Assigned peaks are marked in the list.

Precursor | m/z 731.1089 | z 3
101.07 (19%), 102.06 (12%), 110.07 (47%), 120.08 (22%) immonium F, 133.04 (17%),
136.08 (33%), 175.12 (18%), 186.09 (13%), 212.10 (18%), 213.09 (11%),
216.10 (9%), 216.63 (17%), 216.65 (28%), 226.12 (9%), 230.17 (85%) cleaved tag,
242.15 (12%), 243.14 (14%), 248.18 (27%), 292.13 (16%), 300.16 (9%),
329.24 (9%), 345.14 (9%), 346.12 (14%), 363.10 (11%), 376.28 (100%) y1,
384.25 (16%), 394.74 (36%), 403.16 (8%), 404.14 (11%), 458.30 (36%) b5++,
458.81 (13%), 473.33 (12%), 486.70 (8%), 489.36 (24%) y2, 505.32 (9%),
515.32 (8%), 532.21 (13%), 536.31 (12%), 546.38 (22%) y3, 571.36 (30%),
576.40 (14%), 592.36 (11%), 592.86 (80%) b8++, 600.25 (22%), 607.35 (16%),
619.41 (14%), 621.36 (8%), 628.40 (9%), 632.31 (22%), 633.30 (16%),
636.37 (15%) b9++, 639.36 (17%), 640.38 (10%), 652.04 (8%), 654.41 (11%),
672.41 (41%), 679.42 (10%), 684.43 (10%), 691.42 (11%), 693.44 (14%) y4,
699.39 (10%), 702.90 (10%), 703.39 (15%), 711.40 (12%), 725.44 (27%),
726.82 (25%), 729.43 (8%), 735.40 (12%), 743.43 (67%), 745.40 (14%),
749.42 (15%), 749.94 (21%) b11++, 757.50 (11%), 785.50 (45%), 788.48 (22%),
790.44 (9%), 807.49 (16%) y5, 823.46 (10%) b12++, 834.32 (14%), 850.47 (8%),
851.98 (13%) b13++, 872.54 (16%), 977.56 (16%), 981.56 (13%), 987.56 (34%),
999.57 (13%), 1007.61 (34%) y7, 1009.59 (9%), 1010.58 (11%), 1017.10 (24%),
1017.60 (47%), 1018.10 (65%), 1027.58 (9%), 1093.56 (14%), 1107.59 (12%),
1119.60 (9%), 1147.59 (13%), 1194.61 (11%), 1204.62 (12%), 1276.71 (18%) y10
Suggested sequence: [+229.1629]-GASLK[+229.1629]PGDSLNFGIK[+229.1629] (99%)
Molecular formula: C91[13C]12H170N21[15N]3O27
Calculated mass: 2190.2981 Da
Precursor mass error: +3.1 ppm
Bonds covered: 8 of 14
Cleavage: one end was not made by the enzyme

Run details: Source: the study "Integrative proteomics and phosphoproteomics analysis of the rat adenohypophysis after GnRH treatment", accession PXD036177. The biological material was derived from Rattus norvegicus. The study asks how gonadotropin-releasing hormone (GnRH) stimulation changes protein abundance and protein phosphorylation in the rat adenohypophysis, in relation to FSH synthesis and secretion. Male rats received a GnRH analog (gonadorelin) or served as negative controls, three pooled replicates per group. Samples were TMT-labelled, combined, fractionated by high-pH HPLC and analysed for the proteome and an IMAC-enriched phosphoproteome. Protein cleavage by trypsin. Instrument: Q Exactive HF, HCD.